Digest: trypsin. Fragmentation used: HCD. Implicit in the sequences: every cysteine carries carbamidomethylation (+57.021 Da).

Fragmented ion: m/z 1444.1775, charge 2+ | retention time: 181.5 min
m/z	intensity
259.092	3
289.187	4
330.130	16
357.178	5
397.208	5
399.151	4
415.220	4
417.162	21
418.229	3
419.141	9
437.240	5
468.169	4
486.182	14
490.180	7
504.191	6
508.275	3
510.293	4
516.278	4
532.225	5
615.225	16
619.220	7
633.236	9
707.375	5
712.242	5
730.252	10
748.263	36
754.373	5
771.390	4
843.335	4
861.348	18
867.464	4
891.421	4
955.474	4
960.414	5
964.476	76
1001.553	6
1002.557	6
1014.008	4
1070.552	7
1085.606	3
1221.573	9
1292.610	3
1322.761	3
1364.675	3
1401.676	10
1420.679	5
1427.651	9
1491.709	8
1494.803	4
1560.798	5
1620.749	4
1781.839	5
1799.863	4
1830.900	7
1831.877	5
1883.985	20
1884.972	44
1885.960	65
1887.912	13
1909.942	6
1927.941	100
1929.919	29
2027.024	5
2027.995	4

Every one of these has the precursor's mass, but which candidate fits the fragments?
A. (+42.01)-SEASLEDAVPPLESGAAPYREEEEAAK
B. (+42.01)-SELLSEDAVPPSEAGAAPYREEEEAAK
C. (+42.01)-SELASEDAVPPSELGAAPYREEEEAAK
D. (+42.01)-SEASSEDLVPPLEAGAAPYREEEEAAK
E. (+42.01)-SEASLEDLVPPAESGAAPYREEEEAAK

It's D: (+42.01)-SEASSEDLVPPLEAGAAPYREEEEAAK. b and y ions that find a matching peak: 8 for A, 8 for B, 6 for C, 21 for D and 8 for E.

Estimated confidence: confident
Fragment assignments: [(289.19, "y(3)"), (418.23, "y(4)"), (1221.57, "y(10)"), (1292.61, "y(11)"), (1420.68, "y(13)"), (1491.71, "y(14)"), (1620.75, "y(15)"), (1830.90, "y(17)"), (1927.94, "y(18)"), (964.48, "y(18)^2+"), (2027.02, "y(19)"), (1014.01, "y(19)^2+"), (1070.55, "y(20)^2+"), (259.09, "b(2)"), (330.13, "b(3)"), (417.16, "b(4)"), (504.19, "b(5)"), (633.24, "b(6)"), (748.26, "b(7)"), (861.35, "b(8)"), (960.41, "b(9)"), (1909.94, "y(18)-18"), (955.47, "y(18)-18^2+"), (399.15, "b(4)-18"), (486.18, "b(5)-18"), (615.23, "b(6)-18"), (730.25, "b(7)-18"), (843.34, "b(8)-18"), (419.14, "int(SSED)"), (437.24, "int(PPLE)"), (508.28, "int(PPLEA)")]